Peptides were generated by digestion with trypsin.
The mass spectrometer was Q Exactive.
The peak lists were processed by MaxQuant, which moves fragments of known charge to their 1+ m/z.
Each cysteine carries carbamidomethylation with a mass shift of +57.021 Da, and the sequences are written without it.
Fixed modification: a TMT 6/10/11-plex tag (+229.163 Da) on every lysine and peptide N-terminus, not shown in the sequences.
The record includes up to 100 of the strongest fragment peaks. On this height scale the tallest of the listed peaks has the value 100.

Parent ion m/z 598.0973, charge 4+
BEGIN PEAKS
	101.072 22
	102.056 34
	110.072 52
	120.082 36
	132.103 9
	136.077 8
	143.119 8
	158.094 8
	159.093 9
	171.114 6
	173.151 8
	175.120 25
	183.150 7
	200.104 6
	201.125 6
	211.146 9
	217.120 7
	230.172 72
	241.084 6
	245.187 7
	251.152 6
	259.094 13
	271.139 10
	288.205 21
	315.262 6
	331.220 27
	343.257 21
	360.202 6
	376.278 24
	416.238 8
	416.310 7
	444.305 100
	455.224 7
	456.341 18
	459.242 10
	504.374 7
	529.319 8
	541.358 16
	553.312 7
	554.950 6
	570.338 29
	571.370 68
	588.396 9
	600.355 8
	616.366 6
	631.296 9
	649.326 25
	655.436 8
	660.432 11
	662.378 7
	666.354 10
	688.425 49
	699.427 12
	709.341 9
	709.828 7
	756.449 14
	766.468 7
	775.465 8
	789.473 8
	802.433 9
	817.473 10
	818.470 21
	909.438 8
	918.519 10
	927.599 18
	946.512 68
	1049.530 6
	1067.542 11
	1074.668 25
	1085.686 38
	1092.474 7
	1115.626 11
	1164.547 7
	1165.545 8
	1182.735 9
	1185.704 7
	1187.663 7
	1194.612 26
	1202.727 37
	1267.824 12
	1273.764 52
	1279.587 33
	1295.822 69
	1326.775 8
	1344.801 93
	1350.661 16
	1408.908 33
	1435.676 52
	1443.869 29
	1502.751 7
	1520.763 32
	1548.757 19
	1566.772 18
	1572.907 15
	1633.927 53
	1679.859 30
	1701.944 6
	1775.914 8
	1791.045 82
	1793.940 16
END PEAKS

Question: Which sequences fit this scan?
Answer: TLPFEEVAAQFKPLANR (99%)

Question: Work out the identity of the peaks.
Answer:
* 175.120 = y1
* 360.202 = y3
* 570.338 = y5
* 927.599 = y6
* 1074.668 = y7
* 1202.727 = y8
* 1273.764 = y9
* 1344.801 = y10
* 1443.869 = y11
* 1572.907 = y12
* 1701.944 = y13
* 331.220 = b1
* 444.305 = b2
* 541.358 = b3
* 688.425 = b4
* 817.473 = b5
* 946.512 = b6
* 1187.663 = b9
* 158.094 = y1-NH3
* 553.312 = y5-NH3
* 529.319 = y7-NH3^2
* 1185.704 = y8-NH3
* 416.310 = a2
* 660.432 = a4
* 789.473 = a5
* 918.519 = a6
* 101.072 = immonium Q
* 102.056 = immonium E
* 120.082 = immonium F
* 230.172 = whole tag